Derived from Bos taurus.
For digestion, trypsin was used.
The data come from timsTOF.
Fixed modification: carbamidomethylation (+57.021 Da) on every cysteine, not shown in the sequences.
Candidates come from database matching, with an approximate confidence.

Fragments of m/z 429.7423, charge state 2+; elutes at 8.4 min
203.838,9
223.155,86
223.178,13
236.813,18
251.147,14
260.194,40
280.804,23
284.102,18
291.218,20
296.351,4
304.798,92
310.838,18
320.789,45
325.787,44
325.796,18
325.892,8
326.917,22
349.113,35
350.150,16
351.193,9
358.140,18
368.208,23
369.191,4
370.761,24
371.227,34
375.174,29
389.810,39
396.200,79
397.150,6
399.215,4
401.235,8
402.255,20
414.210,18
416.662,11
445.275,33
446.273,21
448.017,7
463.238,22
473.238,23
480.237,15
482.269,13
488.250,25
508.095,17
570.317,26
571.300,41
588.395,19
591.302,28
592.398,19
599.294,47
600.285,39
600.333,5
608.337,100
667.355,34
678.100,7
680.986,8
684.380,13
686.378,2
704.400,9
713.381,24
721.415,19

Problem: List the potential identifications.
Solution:
1) HLYGQLK (probable)

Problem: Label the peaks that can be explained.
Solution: {"y5": 608.337, "a2": 223.155, "b3-H2O": 396.200, "b5": 599.294, "y2": 260.194, "y3-NH3": 371.227, "y4": 445.275, "y5-NH3": 591.302, "y6": 721.415, "b3": 414.210, "b2": 251.147, "y6-NH3": 704.400}

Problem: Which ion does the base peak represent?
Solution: The peak at m/z 608.337 is assigned to y5, which represents the last 5 residues (YGQLK), charge 1+.

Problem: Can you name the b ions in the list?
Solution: b2, b3 and b5.